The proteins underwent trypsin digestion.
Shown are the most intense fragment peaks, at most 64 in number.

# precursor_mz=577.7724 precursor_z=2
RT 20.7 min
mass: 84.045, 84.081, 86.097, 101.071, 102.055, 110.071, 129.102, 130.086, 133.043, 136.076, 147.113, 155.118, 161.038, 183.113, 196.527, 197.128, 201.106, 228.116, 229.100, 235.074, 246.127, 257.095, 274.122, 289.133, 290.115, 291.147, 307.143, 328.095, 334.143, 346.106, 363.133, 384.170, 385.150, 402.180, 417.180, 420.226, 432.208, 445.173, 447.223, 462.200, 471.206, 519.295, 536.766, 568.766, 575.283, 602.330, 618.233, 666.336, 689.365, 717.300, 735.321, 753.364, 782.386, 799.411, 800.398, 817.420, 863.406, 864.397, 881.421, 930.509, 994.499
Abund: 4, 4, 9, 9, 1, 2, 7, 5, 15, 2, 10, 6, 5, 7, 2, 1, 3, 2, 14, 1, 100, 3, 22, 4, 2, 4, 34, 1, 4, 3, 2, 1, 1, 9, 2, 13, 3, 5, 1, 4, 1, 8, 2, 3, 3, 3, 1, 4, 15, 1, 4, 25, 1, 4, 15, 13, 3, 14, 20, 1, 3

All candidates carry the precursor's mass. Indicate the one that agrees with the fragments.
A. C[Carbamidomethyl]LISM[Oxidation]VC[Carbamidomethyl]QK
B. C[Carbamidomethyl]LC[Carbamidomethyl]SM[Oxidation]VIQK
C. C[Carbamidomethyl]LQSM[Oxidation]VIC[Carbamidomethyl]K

Candidate C: C[Carbamidomethyl]LQSM[Oxidation]VIC[Carbamidomethyl]K. Series b and y, matched ions: 4 for A, 4 for B and 11 for C.

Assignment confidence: 99%
Labelled peaks: 84.05 imm(Q-NH3), 84.08 imm(K-NH3), 86.10 imm(L/I), 101.07 imm(Q), 129.10 y1-H2O, 130.09 y1-NH3, 133.04 a1, 147.11 y1, 235.07 SM[Oxidation] internal, 246.13 a2, 274.12 b2, 289.13 y2-H2O, 290.12 y2-NH3, 307.14 y2, 334.14 SM[Oxidation]V internal, 363.13 QSM[Oxidation] internal, 384.17 b3-H2O, 385.15 b3-NH3, 402.18 b3, 420.23 y3, 432.21 y7-H2O(2+), 447.22 SM[Oxidation]VI internal, 462.20 QSM[Oxidation]V internal, 471.21 b4-H2O, 519.30 y4, 568.77 precursor-H2O(2+), 602.33 y5-CH4SO, 618.23 b5-H2O, 666.34 y5, 689.37 y6-CH4SO, 717.30 b6-H2O, 735.32 b6, 753.36 y6, 817.42 y7-CH4SO, 863.41 y7-H2O, 864.40 y7-NH3, 881.42 y7, 930.51 y8-CH4SO, 994.50 y8